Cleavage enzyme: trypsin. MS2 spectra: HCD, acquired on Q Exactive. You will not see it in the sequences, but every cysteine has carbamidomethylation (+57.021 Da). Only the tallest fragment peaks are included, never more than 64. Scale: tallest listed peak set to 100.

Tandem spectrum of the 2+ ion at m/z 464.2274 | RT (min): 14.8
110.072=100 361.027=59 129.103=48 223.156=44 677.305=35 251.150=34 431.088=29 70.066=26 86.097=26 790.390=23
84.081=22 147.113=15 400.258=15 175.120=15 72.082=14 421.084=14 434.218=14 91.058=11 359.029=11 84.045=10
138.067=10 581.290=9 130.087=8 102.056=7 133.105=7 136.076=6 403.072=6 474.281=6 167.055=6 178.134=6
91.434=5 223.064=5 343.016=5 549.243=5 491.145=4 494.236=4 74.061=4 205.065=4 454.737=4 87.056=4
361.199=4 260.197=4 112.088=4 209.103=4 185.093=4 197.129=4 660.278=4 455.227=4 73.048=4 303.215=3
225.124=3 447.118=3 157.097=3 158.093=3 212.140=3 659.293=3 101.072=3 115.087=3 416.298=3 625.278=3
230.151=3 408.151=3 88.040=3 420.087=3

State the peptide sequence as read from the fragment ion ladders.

Precursor m/z = 464.2274, charge = 2+, neutral mass = 926.440 Da.

In the y series, reading runs from the C-terminus and begins at water plus a proton (19.018):
y1 175.120: +156.102 = R
y3 434.218: +259.098 = a gap consistent with C(+57.02) + V, or M + Q
y4 549.243: +115.025 = D
y5 677.305: +128.062 = Q
y6 790.390: +113.085 = L/I
From the end of the y ladder to the whole peptide (MH+): 137.06 = H

b ladder from the N-terminus, baseline proton = 1.007:
b2 251.150: +250.143 = a gap consistent with H + L/I
b4 494.236: +243.086 = a gap consistent with D + Q, or E + N, or G + W
b5 625.278: +131.042 = M
Remainder from the last b ion to MH+ minus water: 284.16 = a gap consistent with Q + R

Across the two ladders, b 625.278 to the complement of y 175.120: 128.06 = Q

HLQDMQR matches; calculated mass 926.439 Da. The ladders do not distinguish L from I.

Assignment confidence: very high
Ion assignments:
175.120 → y(1)+ +R
434.218 → y(3)+ +MQ
549.243 → y(4)+ +D
677.305 → y(5)+ +Q
790.390 → y(6)+ +L
251.150 → b(2)+ +HL
494.236 → b(4)+ +QD
625.278 → b(5)+ +M
158.093 → y(1)-NH3+
659.293 → y(5)-H2O+
660.278 → y(5)-NH3+
361.199 → b(3)-H2O+
223.156 → a(2)+
455.227 → precursor-H2O++
84.045 → Q-NH3 immonium
86.097 → L/I immonium
88.040 → D immonium
101.072 → Q immonium
110.072 → H immonium
112.088 → R-NH3 immonium